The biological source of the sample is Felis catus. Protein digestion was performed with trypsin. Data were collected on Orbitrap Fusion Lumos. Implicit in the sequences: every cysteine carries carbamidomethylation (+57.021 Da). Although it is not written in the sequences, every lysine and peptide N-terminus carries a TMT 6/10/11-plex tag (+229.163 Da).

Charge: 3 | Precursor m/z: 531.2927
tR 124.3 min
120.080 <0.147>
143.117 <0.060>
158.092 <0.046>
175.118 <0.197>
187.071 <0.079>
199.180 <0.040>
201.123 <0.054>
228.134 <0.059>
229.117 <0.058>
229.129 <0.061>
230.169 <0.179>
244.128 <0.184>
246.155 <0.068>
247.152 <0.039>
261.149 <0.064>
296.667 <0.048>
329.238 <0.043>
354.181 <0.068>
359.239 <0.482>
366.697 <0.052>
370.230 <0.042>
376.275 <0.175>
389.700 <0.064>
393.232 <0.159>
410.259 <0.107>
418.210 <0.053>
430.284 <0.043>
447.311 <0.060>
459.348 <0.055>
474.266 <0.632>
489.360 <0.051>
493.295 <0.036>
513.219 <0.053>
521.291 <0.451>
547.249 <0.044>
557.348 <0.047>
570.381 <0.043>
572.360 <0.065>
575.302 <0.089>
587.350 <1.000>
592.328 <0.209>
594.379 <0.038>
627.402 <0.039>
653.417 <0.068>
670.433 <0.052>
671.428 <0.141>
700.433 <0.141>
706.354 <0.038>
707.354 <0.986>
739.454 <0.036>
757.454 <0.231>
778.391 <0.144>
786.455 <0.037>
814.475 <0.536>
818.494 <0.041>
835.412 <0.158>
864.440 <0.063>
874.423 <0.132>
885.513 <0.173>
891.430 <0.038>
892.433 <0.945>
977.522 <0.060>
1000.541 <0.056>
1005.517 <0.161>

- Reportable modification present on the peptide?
  Modifications to report: none.

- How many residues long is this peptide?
  Number of residues: 13.

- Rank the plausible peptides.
  YQADAGGLLDLAR
Certainty: very strong, 99%

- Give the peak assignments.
  y1-NH3 = 158.092; y1 = 175.118; internal AD = 187.071; internal LD-CO = 201.123; internal GGL = 228.134; internal LD = 229.117; y2-NH3 = 229.129; whole tag = 230.169; y2 = 246.155; y3 = 359.239; y7-H2O^2 = 370.230; b1 = 393.232; y4 = 474.266; a2 = 493.295; b2 = 521.291; b3-NH3 = 575.302; y5 = 587.350; b3 = 592.328; y6 = 700.433; b4 = 707.354; y7 = 757.454; b5 = 778.391; y8 = 814.475; b6 = 835.412; a7 = 864.440; b7-H2O = 874.423; y9 = 885.513; b7 = 892.433; a8 = 977.522; y10 = 1000.541; b8 = 1005.517

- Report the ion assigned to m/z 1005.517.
  m/z 1005.517 is assigned as b8, that is, the first 8 residues (YQADAGGL), charge 1+.

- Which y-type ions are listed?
  y1, y2, y3, y4, y5, y6, y7, y8, y9 and y10.